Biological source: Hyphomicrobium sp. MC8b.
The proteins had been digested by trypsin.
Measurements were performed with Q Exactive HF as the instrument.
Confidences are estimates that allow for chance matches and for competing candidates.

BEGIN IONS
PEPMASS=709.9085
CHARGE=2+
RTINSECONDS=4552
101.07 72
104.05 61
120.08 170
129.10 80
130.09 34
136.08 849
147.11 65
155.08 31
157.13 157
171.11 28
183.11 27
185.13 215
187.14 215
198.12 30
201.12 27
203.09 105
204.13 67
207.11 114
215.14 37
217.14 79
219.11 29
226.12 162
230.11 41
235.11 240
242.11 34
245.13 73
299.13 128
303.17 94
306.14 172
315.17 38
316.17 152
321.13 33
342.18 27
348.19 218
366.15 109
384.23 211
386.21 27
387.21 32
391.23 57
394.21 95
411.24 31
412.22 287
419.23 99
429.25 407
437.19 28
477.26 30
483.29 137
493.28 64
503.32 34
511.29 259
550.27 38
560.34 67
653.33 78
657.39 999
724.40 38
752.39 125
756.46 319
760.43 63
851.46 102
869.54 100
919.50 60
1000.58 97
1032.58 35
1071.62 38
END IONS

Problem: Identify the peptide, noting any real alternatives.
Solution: LAYAMIVPGSGLVK [0.99]

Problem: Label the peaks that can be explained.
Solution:
ion	m/z
immonium M	104.05
y1-H2O	129.10
y1-NH3	130.09
immonium Y	136.08
y1	147.11
int(PG)	155.08
a2	157.13
int(GL)	171.11
b2	185.13
int(AM)	203.09
int(AY-CO)	207.11
int(MI-CO)	217.14
int(AY)	235.11
int(PGS)	242.11
int(MI)	245.13
int(PGSG)	299.13
int(AYA)	306.14
int(GSGL)	315.17
int(AMI)	316.17
b3	348.19
int(YAM)	366.15
a4	391.23
int(PGSGL)	412.22
b4	419.23
int(AYAM)	437.19
y5	503.32
int(PGSGLV)	511.29
b5	550.27
y6	560.34
y7	657.39
y8	756.46
y9	869.54
y10	1000.58
y11	1071.62

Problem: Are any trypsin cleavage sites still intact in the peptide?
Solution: There are none.